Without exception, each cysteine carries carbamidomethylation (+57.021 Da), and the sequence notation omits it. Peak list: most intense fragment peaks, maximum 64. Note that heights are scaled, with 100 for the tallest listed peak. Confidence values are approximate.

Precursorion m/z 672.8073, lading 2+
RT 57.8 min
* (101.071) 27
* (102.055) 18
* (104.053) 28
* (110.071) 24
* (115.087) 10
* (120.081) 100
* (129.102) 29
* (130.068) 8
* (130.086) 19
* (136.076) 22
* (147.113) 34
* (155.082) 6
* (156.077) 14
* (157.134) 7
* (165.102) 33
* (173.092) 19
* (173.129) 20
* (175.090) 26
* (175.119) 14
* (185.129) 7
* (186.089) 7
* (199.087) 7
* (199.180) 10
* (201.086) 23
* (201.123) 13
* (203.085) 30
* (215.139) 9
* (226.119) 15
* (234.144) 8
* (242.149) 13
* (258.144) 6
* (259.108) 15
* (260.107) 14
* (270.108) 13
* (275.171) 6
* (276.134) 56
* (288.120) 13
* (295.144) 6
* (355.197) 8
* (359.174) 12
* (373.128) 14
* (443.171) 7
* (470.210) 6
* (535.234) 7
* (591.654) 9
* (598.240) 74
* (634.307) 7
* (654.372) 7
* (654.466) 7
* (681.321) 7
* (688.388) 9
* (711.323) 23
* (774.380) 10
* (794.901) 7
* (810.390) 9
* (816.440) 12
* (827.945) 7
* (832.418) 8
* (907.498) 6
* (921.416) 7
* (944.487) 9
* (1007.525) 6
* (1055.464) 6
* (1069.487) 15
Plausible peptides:
1. FQMQVLPQCGH: firm
Modified residues: only the fixed ones
Elemental formula: C58H89N17O16S2
Backbone bonds with an ion: 6 of 10
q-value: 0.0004
Protein match: Protein phosphatase methylesterase 1 (Ppme1, Q8BVQ5)
Observed mass: 1343.600 Da
Peak labels:
101.071 Q immonium
104.053 M immonium
110.071 H immonium
120.081 F immonium
156.077 y1
259.108 b2-NH3
276.134 b2
359.174 internal MQV
373.128 y3
443.171 internal PQCG
535.234 b4
598.240 y5
634.307 b5
711.323 y6
810.390 y7
921.416 y8-NH3
1069.487 y9

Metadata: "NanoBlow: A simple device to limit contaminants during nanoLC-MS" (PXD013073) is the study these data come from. The material is from Mus musculus. Recorded for this sample: material: brain tryptic digest; dose: 100 ng peptide injected. Cleaved with trypsin. The instrument was Q Exactive, and the fragmentation method was HCD.